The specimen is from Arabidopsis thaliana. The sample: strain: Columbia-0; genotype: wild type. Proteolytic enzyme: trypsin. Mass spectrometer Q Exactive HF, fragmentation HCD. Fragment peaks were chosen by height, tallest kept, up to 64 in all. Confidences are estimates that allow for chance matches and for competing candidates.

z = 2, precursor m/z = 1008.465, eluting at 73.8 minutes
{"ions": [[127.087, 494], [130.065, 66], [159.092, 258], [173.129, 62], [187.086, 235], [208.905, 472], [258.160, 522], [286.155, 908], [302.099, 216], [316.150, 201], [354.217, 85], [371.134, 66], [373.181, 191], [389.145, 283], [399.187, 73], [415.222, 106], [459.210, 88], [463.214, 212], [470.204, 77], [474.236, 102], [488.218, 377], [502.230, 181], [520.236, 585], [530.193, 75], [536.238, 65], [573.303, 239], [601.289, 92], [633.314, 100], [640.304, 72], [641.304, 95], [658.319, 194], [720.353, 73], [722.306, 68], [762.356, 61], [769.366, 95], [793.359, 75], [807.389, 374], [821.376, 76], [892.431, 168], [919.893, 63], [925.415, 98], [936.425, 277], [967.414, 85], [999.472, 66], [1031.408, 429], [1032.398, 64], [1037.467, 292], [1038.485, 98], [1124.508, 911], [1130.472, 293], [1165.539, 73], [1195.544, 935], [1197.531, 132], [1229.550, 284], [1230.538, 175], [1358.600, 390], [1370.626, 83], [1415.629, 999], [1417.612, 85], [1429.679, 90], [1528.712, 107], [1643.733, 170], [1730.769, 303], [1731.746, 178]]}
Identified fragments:
  463.214 y5
  520.236 y6
  633.314 y7
  720.353 y8
  807.389 y9
  936.425 y10
  1037.467 y11
  1124.508 y12
  1195.544 y13
  1358.600 y14
  1415.629 y15
  1528.712 y16
  1643.733 y17
  1730.769 y18
  286.155 b2
  373.181 b3
  488.218 b4
  601.289 b5
  658.319 b6
  821.376 b7
  892.431 b8
  502.230 y6-H2O
  470.204 b4-H2O
  640.304 b6-H2O
  258.160 a2
  573.303 a5
  999.472 p-H2O 2+
  316.150 internal SDL
  371.134 internal WSD-H2O
  389.145 internal WSD
  159.092 imm. W
Leading candidate: VWSDLGYASTESSLGGGSDK (confidence 0.99)
PTMs: none; Formula: C86H130N22O34; Monoisotopic mass: 2014.9120 Da; Share of listed intensity explained: 67%
Likely interfering peptide: TDIEQSIVVSDYTQM(ox)DR, 2+, precursor 1008.47. Ions: b4 459.210, y8 1031.408, y9 1130.472, y10 1229.550